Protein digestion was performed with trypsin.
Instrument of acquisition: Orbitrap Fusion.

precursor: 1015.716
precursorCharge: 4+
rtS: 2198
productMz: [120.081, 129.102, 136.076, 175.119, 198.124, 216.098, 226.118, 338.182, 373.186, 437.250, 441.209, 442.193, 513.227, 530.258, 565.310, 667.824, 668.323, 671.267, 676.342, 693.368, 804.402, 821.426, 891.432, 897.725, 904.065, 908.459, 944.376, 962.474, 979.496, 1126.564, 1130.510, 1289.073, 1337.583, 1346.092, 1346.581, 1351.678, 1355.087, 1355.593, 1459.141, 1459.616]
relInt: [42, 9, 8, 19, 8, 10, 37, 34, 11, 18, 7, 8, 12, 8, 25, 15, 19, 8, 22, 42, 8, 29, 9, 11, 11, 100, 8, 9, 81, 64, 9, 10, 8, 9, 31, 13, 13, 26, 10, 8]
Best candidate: QSKDAPKSFTFDYSYWSHTSTEDPQFASQQQVYR
P(correct): 0.90
Mods: none
Theoretical neutral mass: 4058.8347 Da
Explained intensity: 92%
Bond coverage: 12 of 33
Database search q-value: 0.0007
Organism: Homo sapiens
Observed mass: 4058.835 Da
Residues whose order the peaks leave open: Q1-S2, K3-A5, P6-D23, P24-Q25
Peak assignments: 908.46: y_7, 979.50: y_8, 1126.56: y_9, 693.37: y_5, 120.08: imm F, 226.12: internal-PQ, 338.18: y_2, 1346.58: b_23-NH3++, 821.43: y_6, 1355.59: b_23++ M+1, 565.31: y_4, 676.34: y_11++, 668.32: b_12-H2O++ M+1, 175.12: y_1, 437.25: y_3, 667.82: b_12-H2O++, 1351.68: y_11, 1355.09: b_23++, 513.23: b_5-NH3, 373.19: internal-PQF, 1289.07: b_22-NH3++, 216.10: b_2, 1459.14: b_25-NH3++, 1346.09: b_23-H2O++, 1130.51: b_19-NH3++, 891.43: y_7-NH3, 962.47: y_8-NH3, 136.08: imm Y, 442.19: b_4-NH3, 530.26: b_5, 198.12: internal-PQ-CO, 804.40: y_6-NH3, 441.21: b_4-H2O